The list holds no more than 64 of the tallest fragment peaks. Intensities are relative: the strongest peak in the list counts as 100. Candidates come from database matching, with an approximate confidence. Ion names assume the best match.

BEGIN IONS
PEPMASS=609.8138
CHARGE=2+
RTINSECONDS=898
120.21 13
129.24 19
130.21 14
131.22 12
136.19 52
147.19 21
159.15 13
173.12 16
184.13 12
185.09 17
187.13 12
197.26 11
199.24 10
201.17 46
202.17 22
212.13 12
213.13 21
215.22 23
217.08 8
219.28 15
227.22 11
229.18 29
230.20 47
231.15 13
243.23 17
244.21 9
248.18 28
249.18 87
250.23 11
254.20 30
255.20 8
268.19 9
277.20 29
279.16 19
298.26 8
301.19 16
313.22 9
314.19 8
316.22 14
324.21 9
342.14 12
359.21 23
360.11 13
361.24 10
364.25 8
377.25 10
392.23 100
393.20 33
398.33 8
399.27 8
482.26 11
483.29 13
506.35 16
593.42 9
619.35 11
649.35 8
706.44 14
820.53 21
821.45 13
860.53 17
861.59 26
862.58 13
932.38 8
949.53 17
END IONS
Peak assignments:
m/z 147.19: y1 +K
m/z 248.18: y2 +T
m/z 860.53: y8
m/z 230.20: b2 +ND
m/z 359.21: b3 +E
m/z 212.13: b2-H2O
m/z 213.13: b2-NH3
m/z 342.14: b3-NH3
ID: NDEPSTLTITK, 0.99
Formula: C51H87N13O21; Precursor error: -0.7 ppm; Bonds covered: 4 of 10; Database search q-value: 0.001; Organism: Apis mellifera

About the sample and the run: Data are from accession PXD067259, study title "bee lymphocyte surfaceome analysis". The sample derives from Apis mellifera. Sample conditions: material: hemocytes; extract: cell-surface tryptic shaving peptides. Digested with trypsin. MS2 spectra: HCD, acquired on Orbitrap Exploris 240. Fragment tolerance: 0.5 m/z.